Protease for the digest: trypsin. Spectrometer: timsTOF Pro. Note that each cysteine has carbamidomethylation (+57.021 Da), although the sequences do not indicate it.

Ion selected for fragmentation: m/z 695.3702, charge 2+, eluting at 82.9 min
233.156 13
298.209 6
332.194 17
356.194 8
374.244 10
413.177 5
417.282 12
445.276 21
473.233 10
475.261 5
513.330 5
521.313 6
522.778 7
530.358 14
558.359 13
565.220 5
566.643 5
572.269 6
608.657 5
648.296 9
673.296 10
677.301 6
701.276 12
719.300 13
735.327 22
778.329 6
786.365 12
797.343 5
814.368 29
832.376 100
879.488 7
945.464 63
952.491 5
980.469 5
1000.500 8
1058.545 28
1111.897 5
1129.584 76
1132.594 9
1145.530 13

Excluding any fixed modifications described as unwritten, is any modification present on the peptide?
Nope.

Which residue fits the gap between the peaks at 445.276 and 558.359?
Delta = 113.083; match: leucine or isoleucine (L/I) (residue mass 113.084).

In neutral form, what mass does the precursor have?
1388.726 Da [(m/z − 1.00728) × 2].

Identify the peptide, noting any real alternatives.
1. FIALLPYTDSHL (confidence 99%)

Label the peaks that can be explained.
298.209	int IAL
332.194	b3+
356.194	y3+
417.282	a4+
445.276	b4+
473.233	y8++
558.359	b5+
572.269	y5+
735.327	y6+
814.368	y7-H2O+
832.376	y7+
945.464	y8+
1058.545	y9+
1129.584	y10+

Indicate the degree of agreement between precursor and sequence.
Referenced to the computed m/z of 695.3743, the error is -5.9 ppm.